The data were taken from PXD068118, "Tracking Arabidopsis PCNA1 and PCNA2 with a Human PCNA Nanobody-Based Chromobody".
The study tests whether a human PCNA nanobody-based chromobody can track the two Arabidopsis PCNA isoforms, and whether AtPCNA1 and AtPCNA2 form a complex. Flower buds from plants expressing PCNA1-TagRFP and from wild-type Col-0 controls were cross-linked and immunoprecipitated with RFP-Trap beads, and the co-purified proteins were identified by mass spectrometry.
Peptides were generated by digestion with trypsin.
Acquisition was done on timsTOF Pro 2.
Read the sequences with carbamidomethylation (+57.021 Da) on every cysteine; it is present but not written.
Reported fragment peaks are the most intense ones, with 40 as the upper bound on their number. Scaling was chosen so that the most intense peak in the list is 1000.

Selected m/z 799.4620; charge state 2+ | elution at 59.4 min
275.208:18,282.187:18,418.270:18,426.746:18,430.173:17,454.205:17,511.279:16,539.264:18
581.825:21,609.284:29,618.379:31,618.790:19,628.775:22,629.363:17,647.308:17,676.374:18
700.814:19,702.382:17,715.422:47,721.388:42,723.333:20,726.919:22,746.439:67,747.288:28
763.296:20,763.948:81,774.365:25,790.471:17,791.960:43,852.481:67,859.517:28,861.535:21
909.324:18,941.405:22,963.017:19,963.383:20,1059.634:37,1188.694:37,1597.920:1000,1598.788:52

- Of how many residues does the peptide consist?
  Number of residues: 15.

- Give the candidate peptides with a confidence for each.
  APIEQSLIQTVGITK [very strong]

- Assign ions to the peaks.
  418.270: y4; 609.284: b6-NH3; 618.379: y6; 715.422: y13(2+); 721.388: b7-H2O; 746.439: y7; 763.948: y14(2+); 790.471: precursor-H2O(2+); 852.481: b8; 859.517: y8; 1059.634: y10; 1597.920: precursor

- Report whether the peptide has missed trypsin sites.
  None present.

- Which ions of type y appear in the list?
  y4, y6, y7, y8, y10, y13 and y14.